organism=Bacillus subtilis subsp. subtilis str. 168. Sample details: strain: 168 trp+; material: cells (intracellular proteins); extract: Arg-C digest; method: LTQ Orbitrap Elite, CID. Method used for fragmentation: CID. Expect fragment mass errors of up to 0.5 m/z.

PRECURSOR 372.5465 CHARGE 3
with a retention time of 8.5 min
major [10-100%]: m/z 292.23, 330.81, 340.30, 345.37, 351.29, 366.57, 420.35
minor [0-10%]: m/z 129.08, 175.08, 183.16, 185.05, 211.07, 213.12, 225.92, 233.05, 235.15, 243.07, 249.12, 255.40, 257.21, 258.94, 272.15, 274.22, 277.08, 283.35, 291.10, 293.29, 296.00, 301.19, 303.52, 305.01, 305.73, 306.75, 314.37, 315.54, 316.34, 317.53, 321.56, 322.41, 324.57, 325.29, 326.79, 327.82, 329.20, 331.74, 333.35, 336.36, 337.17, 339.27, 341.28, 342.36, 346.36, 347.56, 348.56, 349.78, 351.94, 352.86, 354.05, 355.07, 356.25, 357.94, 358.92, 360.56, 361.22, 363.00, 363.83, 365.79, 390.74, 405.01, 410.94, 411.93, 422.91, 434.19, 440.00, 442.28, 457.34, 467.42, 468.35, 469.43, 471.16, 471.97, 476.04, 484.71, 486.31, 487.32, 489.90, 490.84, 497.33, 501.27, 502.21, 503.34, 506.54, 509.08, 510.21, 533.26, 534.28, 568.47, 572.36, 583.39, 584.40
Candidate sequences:
- M[+15.9949]EKKPLTPR (confidence 0.98)
Modifications: oxidation on M1
Monoisotopic mass: 1114.6169 Da
Explained intensity: 17%
Cleavages seen: 5 of 8
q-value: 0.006
Protein: ATP-dependent protease ATPase subunit ClpY (clpY, P39778)
Position in protein: 1-9
Taxon: Bacillus subtilis
Peak identities:
- 175.08: y1
- 272.15: y2
- 486.31: y4
- 583.39: y5
- 292.23: y5++
- 420.35: y7++
- 277.08: b2
- 533.26: b4
- 366.57: parent-H2O+++
- 487.32: y4 isotope
- 534.28: b4 isotope
- 584.40: y5 isotope